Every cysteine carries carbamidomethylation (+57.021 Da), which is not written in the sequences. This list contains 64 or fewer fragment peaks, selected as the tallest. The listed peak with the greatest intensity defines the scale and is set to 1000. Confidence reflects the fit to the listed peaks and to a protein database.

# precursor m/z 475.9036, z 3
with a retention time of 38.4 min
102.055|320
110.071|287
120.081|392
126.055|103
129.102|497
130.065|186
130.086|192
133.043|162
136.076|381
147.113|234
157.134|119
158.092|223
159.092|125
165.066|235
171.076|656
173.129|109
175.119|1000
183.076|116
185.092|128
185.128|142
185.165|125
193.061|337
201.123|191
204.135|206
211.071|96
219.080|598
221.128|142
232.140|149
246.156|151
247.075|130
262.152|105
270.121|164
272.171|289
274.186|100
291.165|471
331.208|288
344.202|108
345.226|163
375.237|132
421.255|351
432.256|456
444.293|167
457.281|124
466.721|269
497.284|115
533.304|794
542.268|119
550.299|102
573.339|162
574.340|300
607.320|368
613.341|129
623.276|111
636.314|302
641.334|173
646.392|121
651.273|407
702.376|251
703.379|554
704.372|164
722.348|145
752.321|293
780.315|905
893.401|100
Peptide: DRYSEEITTVGR
Estimated confidence: 99%
Modified residues: none
Calculated mass: 1424.6896 Da
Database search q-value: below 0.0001
From protein: Aspartate--tRNA ligase, cytoplasmic (DPMN_074193, A0A9D3YEV3)
Position in protein: 344-355
Measured neutral mass: 1424.689 Da
Order taken from the database: D1-E5
Fragment matches: 175.119 y1, 232.140 y2, 331.208 y3, 432.256 y4, 533.304 y5, 646.392 y6, 651.273 b5, 780.315 b6, 893.401 b7, 158.092 y1-NH3, 623.276 a5, 752.321 a6, 102.055 imm E, 136.076 imm Y

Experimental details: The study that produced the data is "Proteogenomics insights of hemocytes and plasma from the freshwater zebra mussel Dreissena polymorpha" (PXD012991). Organism of origin: Dreissena polymorpha. Enzyme used for proteolysis: trypsin. Acquisition instrument: Q Exactive.